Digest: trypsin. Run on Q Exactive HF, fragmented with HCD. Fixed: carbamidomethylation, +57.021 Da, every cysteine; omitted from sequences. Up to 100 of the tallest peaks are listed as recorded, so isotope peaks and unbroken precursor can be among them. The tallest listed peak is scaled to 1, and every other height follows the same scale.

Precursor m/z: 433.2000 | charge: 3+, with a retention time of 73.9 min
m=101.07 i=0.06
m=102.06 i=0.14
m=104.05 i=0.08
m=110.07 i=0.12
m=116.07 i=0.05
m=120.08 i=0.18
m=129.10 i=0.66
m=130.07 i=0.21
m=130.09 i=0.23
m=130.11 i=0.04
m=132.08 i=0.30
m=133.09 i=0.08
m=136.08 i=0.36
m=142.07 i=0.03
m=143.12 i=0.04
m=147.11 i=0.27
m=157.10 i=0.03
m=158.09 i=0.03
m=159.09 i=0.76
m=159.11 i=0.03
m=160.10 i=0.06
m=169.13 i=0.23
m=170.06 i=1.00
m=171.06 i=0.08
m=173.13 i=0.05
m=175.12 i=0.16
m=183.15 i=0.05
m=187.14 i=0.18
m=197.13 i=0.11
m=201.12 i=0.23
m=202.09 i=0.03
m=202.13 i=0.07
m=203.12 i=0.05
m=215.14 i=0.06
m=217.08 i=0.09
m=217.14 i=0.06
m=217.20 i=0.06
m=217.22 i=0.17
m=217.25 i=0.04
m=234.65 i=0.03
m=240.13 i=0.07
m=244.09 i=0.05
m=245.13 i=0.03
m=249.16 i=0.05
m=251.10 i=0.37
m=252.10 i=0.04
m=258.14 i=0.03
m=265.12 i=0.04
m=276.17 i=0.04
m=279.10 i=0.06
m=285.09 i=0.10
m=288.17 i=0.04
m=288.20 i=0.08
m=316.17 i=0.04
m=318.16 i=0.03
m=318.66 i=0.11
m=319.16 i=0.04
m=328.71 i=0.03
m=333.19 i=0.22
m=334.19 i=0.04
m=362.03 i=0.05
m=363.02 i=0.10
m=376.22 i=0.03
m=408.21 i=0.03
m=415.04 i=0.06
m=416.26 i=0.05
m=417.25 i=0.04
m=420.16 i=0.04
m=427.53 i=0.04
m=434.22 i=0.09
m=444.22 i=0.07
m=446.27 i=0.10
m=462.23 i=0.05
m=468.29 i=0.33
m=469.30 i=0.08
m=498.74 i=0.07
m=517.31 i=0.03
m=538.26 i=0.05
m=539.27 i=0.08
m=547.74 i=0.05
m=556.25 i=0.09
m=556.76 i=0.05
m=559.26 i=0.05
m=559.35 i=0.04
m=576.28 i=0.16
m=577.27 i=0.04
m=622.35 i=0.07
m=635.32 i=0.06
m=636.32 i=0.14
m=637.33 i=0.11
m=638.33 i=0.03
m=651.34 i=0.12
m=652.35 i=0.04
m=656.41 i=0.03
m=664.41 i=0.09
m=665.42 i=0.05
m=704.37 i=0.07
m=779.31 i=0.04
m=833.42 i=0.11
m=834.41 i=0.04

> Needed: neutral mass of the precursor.
The neutral mass is 1296.578 Da, from (m/z − 1.00728) × 3.

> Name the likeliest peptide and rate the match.
1. WDYEKNEWK (confidence 0.99)

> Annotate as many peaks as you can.
102.06 [imm(E)] | 129.10 [y1-H2O] | 130.09 [y1-NH3] | 130.11 [y1-H2O+i] | 136.08 [imm(Y)] | 147.11 [y1] | 159.09 [imm(W)] | 160.10 [imm(W)+i] | 316.17 [y2-NH3] | 333.19 [y2] | 334.19 [y2+i] | 408.21 [y6-H2O²⁺] | 427.53 [parent-NH3³⁺] | 444.22 [y3-H2O] | 462.23 [y3] | 498.74 [y7²⁺] | 547.74 [y8-NH3²⁺] | 556.25 [y8²⁺] | 556.76 [y8²⁺+i] | 559.26 [y4-NH3] | 576.28 [y4] | 704.37 [y5] | 833.42 [y6] | 834.41 [y6+i]

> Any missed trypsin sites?
1 in total, after K5.

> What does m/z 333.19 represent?
The peak at m/z 333.19 is assigned to y2, which represents the last 2 residues (WK), charge 1+.